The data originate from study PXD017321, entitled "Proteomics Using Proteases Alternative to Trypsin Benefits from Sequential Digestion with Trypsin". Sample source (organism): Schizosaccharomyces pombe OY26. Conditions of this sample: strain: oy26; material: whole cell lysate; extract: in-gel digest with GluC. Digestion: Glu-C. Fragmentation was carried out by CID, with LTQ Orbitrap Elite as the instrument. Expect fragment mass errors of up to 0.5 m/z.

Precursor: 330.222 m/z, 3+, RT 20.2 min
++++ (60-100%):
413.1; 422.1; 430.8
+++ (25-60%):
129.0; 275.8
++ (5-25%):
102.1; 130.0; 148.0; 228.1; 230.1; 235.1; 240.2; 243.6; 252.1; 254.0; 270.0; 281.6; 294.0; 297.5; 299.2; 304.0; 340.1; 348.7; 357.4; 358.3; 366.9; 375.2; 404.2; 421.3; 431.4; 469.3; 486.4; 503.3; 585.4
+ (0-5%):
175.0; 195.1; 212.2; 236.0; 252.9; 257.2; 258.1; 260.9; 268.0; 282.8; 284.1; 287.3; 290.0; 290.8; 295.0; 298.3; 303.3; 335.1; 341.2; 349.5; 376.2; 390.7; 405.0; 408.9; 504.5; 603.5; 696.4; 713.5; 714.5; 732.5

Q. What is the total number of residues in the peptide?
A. 8 residues.

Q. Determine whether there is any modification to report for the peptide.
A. Modifications to report: none.

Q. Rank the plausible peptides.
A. KKTKKVKE, secure, 99%

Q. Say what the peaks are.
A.
* 129.0 = b2 2+
* 148.0 = y1
* 240.2 = b2-NH3
* 252.1 = y4 2+
* 257.2 = b2
* 281.6 = b7 3+ or y7-H2O 3+
* 357.4 = b6 2+
* 366.9 = y6 2+
* 375.2 = y3
* 376.2 = y3 isotope
* 421.3 = b7 2+
* 430.8 = y7 2+
* 486.4 = b4
* 503.3 = y4
* 504.5 = y4 isotope
* 713.5 = b6
* 732.5 = y6

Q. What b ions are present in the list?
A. b2, b4, b6 and b7.

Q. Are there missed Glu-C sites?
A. The peptide contains none.

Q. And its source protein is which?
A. Heat shock protein 90 homolog (swo1, P41887), residues 250 to 257.

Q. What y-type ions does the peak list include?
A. y1, y3, y4, y6 and y7.